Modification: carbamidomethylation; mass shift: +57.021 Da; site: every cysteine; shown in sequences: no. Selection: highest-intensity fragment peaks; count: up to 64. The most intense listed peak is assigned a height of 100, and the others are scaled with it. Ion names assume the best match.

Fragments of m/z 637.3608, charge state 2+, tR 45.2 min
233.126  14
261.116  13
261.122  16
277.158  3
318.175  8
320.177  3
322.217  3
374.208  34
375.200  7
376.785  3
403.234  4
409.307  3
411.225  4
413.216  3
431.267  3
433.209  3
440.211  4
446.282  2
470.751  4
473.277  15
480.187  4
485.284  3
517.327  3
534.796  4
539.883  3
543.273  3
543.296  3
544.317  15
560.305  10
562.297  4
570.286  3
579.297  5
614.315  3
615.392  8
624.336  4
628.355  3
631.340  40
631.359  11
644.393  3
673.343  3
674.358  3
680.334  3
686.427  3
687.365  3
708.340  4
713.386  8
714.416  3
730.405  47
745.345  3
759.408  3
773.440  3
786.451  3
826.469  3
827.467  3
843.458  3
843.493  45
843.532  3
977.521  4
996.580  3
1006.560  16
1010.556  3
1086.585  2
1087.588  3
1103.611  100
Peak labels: 233.126 (internal-PY-CO) | 261.122 (internal-PY) | 318.175 (y3) | 374.208 (internal-LPY) | 413.216 (b4-H2O) | 431.267 (y4) | 473.277 (internal-PYLV) | 543.273 (y5-NH3) | 543.296 (y10-H2O^2) | 544.317 (b5) | 560.305 (y5) | 614.315 (y6-NH3) | 628.355 (p-H2O^2) | 631.340 (y6) | 686.427 (a7) | 713.386 (y7-NH3) | 714.416 (b7) | 730.405 (y7) | 826.469 (y8-NH3) | 827.467 (y8-NH3 isotope) | 843.458 (b8) | 843.493 (y8) | 1006.560 (y9) | 1086.585 (y10-NH3) | 1087.588 (y10-NH3 isotope) | 1103.611 (y10)
Peptide call: GLPYLVAELNGK
Probability correct: 0.99
Runners-up: nothing close
Formula: C59H96N14O17
Calculated mass: 1272.7078 Da
Bond coverage: 8 of 11
Protein: Phosphinothricin N-acetyltransferase (CCNA_00984, A0A0H3C6W1)
Position in protein: 52-63
Precursor neutral mass: 1272.707 Da

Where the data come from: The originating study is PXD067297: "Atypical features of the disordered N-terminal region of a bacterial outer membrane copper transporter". Material from Caulobacter vibrioides NA1000 was analysed. Sample details: strain: NA1000; medium: PYE. Cleavage enzyme: trypsin. The mass spectrometer was timsTOF Pro.